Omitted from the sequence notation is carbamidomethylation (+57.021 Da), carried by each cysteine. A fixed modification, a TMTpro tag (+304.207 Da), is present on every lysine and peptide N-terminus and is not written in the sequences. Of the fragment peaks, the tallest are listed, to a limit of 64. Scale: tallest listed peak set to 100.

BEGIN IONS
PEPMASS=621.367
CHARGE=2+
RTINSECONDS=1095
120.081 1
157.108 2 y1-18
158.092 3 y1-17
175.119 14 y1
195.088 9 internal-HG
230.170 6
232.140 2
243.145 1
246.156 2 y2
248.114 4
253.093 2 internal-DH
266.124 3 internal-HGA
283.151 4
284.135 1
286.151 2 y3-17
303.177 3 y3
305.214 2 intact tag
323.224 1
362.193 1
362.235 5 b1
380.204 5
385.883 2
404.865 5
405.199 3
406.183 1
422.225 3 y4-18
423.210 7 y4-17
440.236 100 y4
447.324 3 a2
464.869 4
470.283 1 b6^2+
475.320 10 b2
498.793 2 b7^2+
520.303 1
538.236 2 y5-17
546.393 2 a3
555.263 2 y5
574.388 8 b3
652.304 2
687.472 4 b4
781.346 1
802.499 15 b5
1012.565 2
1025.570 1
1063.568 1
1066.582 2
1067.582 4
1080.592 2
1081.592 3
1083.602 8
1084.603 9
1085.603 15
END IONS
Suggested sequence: GLVLDHGAR
Est. probability: 0.99
Molecular formula: C48[13C]7H93N15[15N]2O15
Monoisotopic mass: 1240.7213 Da
Matched intensity: 69%
Bond coverage: 8 of 8
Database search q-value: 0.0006

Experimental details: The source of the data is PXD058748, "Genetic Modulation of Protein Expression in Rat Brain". Species of origin: Rattus norvegicus. Recorded for this sample: material: whole brain. For digestion, trypsin was used. Run on Orbitrap Fusion, fragmented with HCD.